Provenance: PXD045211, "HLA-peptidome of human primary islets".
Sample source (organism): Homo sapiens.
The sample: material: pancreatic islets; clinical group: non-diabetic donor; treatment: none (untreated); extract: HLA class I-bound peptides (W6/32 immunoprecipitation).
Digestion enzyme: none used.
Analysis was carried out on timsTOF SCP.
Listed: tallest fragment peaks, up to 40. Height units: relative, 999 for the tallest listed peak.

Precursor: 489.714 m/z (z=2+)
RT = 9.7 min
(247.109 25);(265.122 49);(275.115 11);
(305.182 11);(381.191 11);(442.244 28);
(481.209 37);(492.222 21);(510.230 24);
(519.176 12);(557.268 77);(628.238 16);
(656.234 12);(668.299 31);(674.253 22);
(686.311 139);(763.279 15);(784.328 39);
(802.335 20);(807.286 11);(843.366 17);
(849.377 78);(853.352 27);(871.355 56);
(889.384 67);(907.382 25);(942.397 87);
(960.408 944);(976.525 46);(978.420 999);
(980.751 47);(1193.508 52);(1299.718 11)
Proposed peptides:
1. EYEDHKSA (prob. 0.99)
Modified residues: none | Formula: C41H59N11O17 | Explained intensity: 56% | Bond coverage: 7 of 7 | Protein's organism: Homo sapiens | Precursor neutral mass: 977.413 Da
Assigned peaks:
(247.109 25) [none];(265.122 49) [a2];(275.115 11) [none];
(305.182 11) [y3];(381.191 11) [internal DHK];(442.244 28) [y4];
(481.209 37) [p-NH3^2+];(492.222 21) [none];(510.230 24) [internal EDHK];
(519.176 12) [b4-H2O];(557.268 77) [y5];(628.238 16) [none];
(656.234 12) [b5-H2O];(668.299 31) [y6-H2O];(674.253 22) [b5];
(686.311 139) [y6];(763.279 15) [none];(784.328 39) [b6-H2O];
(802.335 20) [b6];(807.286 11) [none];(843.366 17) [none];
(849.377 78) [y7];(853.352 27) [none];(871.355 56) [b7-H2O];
(889.384 67) [b7];(907.382 25) [none];(942.397 87) [none];
(960.408 944) [none];(976.525 46) [none];(978.420 999) [p];
(980.751 47) [none];(1193.508 52) [none];(1299.718 11) [none]